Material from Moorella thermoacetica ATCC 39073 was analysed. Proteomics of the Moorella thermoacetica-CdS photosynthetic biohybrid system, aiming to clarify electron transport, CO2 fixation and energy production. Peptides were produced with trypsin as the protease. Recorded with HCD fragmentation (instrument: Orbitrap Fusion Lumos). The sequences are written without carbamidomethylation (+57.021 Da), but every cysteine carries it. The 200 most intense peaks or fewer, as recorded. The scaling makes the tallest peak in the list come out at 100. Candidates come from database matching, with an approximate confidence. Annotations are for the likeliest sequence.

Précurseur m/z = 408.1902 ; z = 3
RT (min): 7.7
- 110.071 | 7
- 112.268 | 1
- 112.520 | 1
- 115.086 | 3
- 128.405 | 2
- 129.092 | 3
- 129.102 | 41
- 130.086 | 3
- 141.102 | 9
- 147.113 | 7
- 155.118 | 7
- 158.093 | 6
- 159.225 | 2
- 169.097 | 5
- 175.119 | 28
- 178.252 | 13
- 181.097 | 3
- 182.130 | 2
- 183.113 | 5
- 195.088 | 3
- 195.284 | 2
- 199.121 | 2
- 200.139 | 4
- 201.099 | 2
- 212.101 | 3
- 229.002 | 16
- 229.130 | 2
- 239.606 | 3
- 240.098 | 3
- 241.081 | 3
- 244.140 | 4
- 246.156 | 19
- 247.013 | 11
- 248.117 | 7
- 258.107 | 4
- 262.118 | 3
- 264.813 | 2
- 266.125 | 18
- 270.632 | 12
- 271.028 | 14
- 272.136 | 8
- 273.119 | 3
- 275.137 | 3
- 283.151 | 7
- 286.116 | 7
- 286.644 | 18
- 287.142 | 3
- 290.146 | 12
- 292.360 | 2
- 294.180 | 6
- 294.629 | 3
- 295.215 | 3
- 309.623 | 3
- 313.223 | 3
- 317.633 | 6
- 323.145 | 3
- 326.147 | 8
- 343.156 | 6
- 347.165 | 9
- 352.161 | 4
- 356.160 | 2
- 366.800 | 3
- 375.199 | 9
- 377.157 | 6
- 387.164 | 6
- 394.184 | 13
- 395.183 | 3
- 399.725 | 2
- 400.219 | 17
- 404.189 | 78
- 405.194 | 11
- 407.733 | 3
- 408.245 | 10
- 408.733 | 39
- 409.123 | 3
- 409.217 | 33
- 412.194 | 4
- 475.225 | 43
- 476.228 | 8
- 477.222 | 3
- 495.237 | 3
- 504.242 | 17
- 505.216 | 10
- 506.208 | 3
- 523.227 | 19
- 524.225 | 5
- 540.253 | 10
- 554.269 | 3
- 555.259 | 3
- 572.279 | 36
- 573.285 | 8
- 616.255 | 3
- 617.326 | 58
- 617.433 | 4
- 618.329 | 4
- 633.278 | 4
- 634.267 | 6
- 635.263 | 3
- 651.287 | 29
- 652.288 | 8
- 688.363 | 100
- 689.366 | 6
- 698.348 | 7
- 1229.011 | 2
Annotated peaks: 175.119 -> y_1, 290.146 -> y_2, 347.165 -> y_3, 404.189 -> y_4, 475.225 -> y_5, 572.279 -> y_6, 286.644 -> y_6++, 266.125 -> b_3, 394.184 -> b_4, 523.227 -> b_5, 262.118 -> b_5++, 651.287 -> b_6, 326.147 -> b_6++, 158.093 -> y_1-NH3, 272.136 -> y_2-H2O, 273.119 -> y_2-NH3, 387.164 -> y_4-NH3, 554.269 -> y_6-H2O, 555.259 -> y_6-NH3, 248.117 -> b_3-H2O, 377.157 -> b_4-NH3, 505.216 -> b_5-H2O, 633.278 -> b_6-H2O, 317.633 -> b_6-NH3++, 141.102 -> PA-CO internal, 169.097 -> PA internal, 195.088 -> GH internal, 240.098 -> QE-H2O internal, 258.107 -> QE internal, 323.145 -> GHQ internal, 110.071 -> immonium H, 287.142 -> y_6++ M+1, 405.194 -> y_4 M+1, 476.228 -> y_5 M+1, 573.285 -> y_6 M+1, 652.288 -> b_6 M+1
Peptide candidates:
1. AGHQEQPAGGDR | very strong, 99%
PTMs: none
Formula: C48H75N19O19
Precursor error: +0.1 ppm
Matched intensity: 43%
Backbone bonds with an ion: 9 of 11
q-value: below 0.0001
Precursor neutral mass: 1221.549 Da
Likely co-fragmented peptide: KALEEAR [z=2] - 200.139 -> b_2, 246.156 -> y_2, 313.223 -> b_3, 375.199 -> y_3, 504.242 -> y_4, 617.326 -> y_5, 688.363 -> y_6